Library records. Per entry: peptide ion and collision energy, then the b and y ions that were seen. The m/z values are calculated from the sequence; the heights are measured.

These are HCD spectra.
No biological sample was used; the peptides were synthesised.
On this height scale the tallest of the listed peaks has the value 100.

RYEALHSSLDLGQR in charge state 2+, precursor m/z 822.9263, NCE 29
175.119|17.00 "y1+"
303.178|2.00 "y2+"
320.172|2.00 "b2+"
360.199|3.00 "y3+"
449.214|10.00 "b3+"
473.283|100.00 "y4+"
520.251|3.00 "b4+"
586.788|11.00 "b10++"
588.310|3.00 "y5+"
633.336|4.00 "b5+"
643.330|2.00 "b11++"
671.841|3.00 "b12++"
735.870|4.00 "b13++"
744.876|5.00 "y13++"
770.394|7.00 "b6+"
788.426|2.00 "y7+"
857.426|2.00 "b7+"
875.458|6.00 "y8+"
1012.517|7.00 "y9+"
1057.542|3.00 "b9+"
1125.601|2.00 "y10+"
1172.569|68.02 "b10+"
1196.638|8.00 "y11+"
1285.654|2.00 "b11+"
1325.681|2.00 "y12+"
1342.675|2.00 "b12+"
1470.734|5.00 "b13+"
1488.744|6.00 "y13+"

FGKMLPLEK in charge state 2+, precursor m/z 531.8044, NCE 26
147.113|36.01 "y1+"
205.097|8.00 "b2+"
276.155|22.00 "y2+"
333.192|21.00 "b3+"
337.688|5.00 "b6++"
389.239|4.00 "y3+"
394.230|1.00 "b7++"
429.760|73.00 "y7++"
458.270|66.02 "y8++"
464.233|30.00 "b4+"
486.292|77.98 "y4+"
577.317|46.00 "b5+"
599.376|46.00 "y5+"
674.369|5.00 "b6+"
730.417|100.00 "y6+"
787.453|23.00 "b7+"
858.512|13.00 "y7+"
915.533|27.00 "y8+"
916.496|41.99 "b8+"

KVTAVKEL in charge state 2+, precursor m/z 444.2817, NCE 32
132.102|50.00 "y1+"
228.171|68.20 "b2+"
261.145|9.09 "y2+"
329.218|9.09 "b3+"
378.734|18.19 "b7++"
389.239|100.00 "y3+"
400.255|31.83 "b4+"
488.308|22.72 "y4+"
499.324|50.00 "b5+"
660.393|77.30 "y6+"
756.461|4.55 "b7+"
759.461|27.28 "y7+"

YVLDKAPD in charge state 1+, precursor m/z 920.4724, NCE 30
231.098|16.00 "y2+"
263.139|47.00 "b2+"
302.135|6.00 "y3+"
376.223|11.00 "b3+"
430.230|9.00 "y4+"
491.250|23.00 "b4+"
545.257|4.00 "y5+"
619.345|18.01 "b5+"
658.341|4.00 "y6+"
690.382|100.00 "b6+"

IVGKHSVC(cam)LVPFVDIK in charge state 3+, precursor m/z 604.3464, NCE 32
147.113|15.00 "y1+"
213.160|17.00 "b2+"
260.197|28.00 "y2+"
270.181|2.00 "b3+"
311.184|2.00 "y5++"
359.710|15.00 "y6++"
361.221|1.00 "b7++"
375.224|9.00 "y3+"
441.237|17.00 "b8++"
474.292|7.00 "y4+"
497.779|22.00 "b9++"
547.313|7.00 "b10++"
595.839|1.00 "b11++"
621.361|6.00 "y5+"
622.367|4.00 "b6+"
707.382|10.00 "y12++"
718.413|100.00 "y6+"
721.436|5.00 "b7+"
799.940|18.01 "y14++"
817.482|10.00 "y7+"
849.474|12.00 "y15++"
881.466|22.00 "b8+"
930.566|5.00 "y8+"
994.550|8.00 "b9+"
1090.597|6.00 "y9+"
1093.619|9.00 "b10+"
1189.665|2.00 "y10+"
1276.697|4.00 "y11+"

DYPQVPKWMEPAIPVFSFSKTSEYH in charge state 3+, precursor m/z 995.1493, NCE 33
156.077|91.02 "y1+"
279.098|10.00 "b2+"
319.140|32.01 "y2+"
376.150|6.00 "b3+"
426.198|2.00 "y7++"
448.183|6.00 "y3+"
499.733|4.00 "y8++"
504.209|30.00 "b4+"
535.215|10.00 "y4+"
603.277|34.01 "b5+"
616.783|31.01 "y10++"
636.262|18.99 "y5+"
637.797|4.00 "b10++"
666.317|11.00 "y11++"
686.324|6.00 "b11++"
714.843|100.00 "y12++"
721.842|4.00 "b12++"
764.357|12.00 "y6+"
771.385|13.00 "y13++"
778.384|2.00 "b13++"
851.389|25.00 "y7+"
855.430|3.00 "y15++"
876.445|2.00 "b15++"
998.458|16.00 "y8+"
1014.504|5.00 "b8+"
1078.511|3.00 "y18++"
1085.490|23.00 "y9+"
1110.545|10.00 "b19++"
1145.545|4.00 "b9+"
1191.085|8.00 "y20++"
1232.558|27.00 "y10+"
1274.587|18.01 "b10+"
1331.627|6.00 "y11+"
1428.679|34.01 "y12+"
1442.677|6.00 "b12+"
1555.761|2.00 "b13+"

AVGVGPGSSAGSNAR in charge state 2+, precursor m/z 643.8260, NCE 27
171.113|15.00 "b2+"
175.119|2.00 "y1+"
228.134|36.01 "b3+"
246.156|2.00 "y2+"
327.203|24.00 "b4+"
360.199|2.00 "y3+"
384.224|17.00 "b5+"
447.231|3.00 "y4+"
452.218|52.00 "y10++"
480.728|96.00 "y11++"
504.252|13.00 "y5+"
530.263|20.00 "y12++"
538.298|1.00 "b7+"
558.773|46.00 "y13++"
575.290|11.00 "y6+"
608.307|6.00 "y14++"
625.330|3.00 "b8+"
662.322|18.01 "y7+"
749.354|8.00 "y8+"
806.375|7.00 "y9+"
903.428|62.99 "y10+"
960.449|100.00 "y11+"
1059.518|2.00 "y12+"
1116.539|12.00 "y13+"

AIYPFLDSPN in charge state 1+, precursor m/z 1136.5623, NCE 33
185.128|25.00 "b2+"
230.114|64.01 "y2+"
317.146|37.99 "y3+"
348.192|18.99 "b3+"
445.245|21.00 "b4+"
592.313|18.01 "b5+"
789.378|100.00 "y7+"
952.441|30.00 "y8+"

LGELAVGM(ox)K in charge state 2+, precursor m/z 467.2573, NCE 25
147.113|4.00 "y1+"
171.113|45.00 "b2+"
261.141|2.00 "y5++"
294.148|4.00 "y2+"
300.155|66.02 "b3+"
317.683|2.00 "y6++"
351.170|43.99 "y3+"
382.205|5.00 "y7++"
410.715|2.00 "y8++"
413.239|15.00 "b4+"
450.238|39.99 "y4+"
484.277|10.00 "b5+"
521.275|77.00 "y5+"
583.345|5.00 "b6+"
634.359|52.00 "y6+"
763.402|39.99 "y7+"
787.402|1.00 "b8+"
820.423|100.00 "y8+"

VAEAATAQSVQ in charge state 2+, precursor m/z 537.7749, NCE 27
147.076|100.00 "y1+"
171.113|11.00 "b2+"
246.145|13.00 "y2+"
300.155|6.00 "b3+"
333.177|6.00 "y3+"
371.193|7.00 "b4+"
442.230|9.00 "b5+"
461.235|6.00 "y4+"
532.273|6.00 "y5+"
543.277|7.00 "b6+"
614.314|8.00 "b7+"
633.320|3.00 "y6+"
704.357|2.00 "y7+"
742.373|7.00 "b8+"
775.394|1.00 "y8+"
829.405|6.00 "b9+"
928.473|3.00 "b10+"

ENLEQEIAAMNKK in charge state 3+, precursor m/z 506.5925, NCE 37
147.113|23.00 "y1+"
244.093|13.00 "b2+"
275.208|16.00 "y2+"
296.168|8.00 "y5++"
331.686|6.00 "y6++"
388.228|3.00 "y7++"
389.251|29.00 "y3+"
486.219|2.00 "b4+"
520.291|34.01 "y4+"
581.300|2.00 "y10++"
591.328|62.99 "y5+"
614.278|5.00 "b5+"
637.842|2.00 "y11++"
662.365|100.00 "y6+"
743.321|8.00 "b6+"
775.449|30.00 "y7+"
904.492|18.01 "y8+"
1032.551|3.00 "y9+"

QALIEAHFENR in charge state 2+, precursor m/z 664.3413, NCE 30
175.119|17.94 "y1+"
200.103|46.14 "b2+"
289.162|38.45 "y2+"
313.187|71.78 "b3+"
351.670|10.25 "y5++"
387.188|10.25 "y6++"
418.204|15.38 "y3+"
426.271|10.25 "b4+"
451.709|17.94 "y7++"
508.251|33.33 "y8++"
555.314|7.69 "b5+"
564.793|51.27 "y9++"
565.273|51.27 "y4+"
600.312|38.45 "y10++"
626.351|2.56 "b6+"
702.332|53.86 "y5+"
763.410|5.13 "b7+"
773.369|64.11 "y6+"
902.411|100.00 "y7+"
1015.496|56.40 "y8+"
1039.521|5.13 "b9+"
1128.580|33.33 "y9+"
1199.617|7.69 "y10+"